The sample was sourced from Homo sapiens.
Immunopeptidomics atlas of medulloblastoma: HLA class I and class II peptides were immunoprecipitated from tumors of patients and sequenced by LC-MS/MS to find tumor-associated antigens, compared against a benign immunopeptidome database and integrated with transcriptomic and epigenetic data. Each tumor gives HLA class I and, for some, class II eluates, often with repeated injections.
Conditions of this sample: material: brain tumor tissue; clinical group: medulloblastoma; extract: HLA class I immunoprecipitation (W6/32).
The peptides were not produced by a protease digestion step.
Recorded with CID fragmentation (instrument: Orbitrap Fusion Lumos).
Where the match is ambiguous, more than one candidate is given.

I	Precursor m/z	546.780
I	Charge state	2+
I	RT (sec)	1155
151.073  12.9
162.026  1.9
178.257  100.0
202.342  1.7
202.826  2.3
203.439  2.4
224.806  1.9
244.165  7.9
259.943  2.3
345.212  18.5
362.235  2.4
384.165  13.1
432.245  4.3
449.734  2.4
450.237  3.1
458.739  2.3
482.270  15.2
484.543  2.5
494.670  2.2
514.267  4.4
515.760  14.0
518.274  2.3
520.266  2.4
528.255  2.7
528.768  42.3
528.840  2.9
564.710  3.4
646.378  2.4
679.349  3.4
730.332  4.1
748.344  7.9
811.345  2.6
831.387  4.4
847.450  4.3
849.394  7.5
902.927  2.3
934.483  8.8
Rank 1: GTSSSQLSTPK 99%
Calculated monoisotopic mass: 1091.5459 Da
Share of listed intensity explained: 22%
Bond coverage: 5 of 10
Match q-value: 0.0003
Organism: Homo sapiens
Precursor neutral mass: 1091.545 Da
Explained peaks: {"244.165": "y_2", "345.212": "y_3", "432.245": "y_4", "458.739": "y_9-H2O^2+", "730.332": "b_8-H2O", "748.344": "b_8", "831.387": "b_9-H2O", "847.450": "y_8", "849.394": "b_9", "934.483": "y_9"}